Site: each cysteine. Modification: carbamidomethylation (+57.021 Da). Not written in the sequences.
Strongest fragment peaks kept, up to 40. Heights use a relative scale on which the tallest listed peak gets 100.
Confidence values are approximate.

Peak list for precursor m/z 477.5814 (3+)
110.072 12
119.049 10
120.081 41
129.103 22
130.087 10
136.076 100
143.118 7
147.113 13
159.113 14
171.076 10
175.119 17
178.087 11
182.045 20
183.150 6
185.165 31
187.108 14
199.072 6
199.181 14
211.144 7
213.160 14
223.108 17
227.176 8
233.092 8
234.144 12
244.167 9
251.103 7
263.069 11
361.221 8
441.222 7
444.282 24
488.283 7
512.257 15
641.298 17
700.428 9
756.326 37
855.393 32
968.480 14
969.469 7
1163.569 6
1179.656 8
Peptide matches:
  YSVILVDEAHER	0.99
PTMs: none
Formula: C63H99N17O21
Monoisotopic mass: 1429.7201 Da
Error: +1.6 ppm
Share of listed intensity explained: 59%
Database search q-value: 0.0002
From protein: ATP-dependent helicase HrpA (TPE_0463, S6A7Z8)
Protein positions: 128-139
Neutral mass: 1429.722 Da
Stretches of unproven order: Y1-S2, V3-I4, H10-E11
Assignments:
- 175.119: y1
- 441.222: y3
- 512.257: y4
- 641.298: y5
- 756.326: y6
- 855.393: y7
- 968.480: y8
- 251.103: b2
- 233.092: b2-H2O
- 223.108: a2
- 159.113: int(SV-CO)
- 185.165: int(VI-CO)
- 187.108: int(SV)
- 199.181: int(IL-CO)
- 213.160: int(VI)
- 227.176: int(IL)
- 110.072: Imm-H
- 136.076: Imm-Y

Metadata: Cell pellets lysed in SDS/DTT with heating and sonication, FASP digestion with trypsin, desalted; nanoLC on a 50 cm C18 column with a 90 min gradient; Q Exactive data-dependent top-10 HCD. The sample: organism: Treponema pedis; material: cell pellet. Cleavage enzyme: trypsin. The experiment used Q Exactive as its mass spectrometer.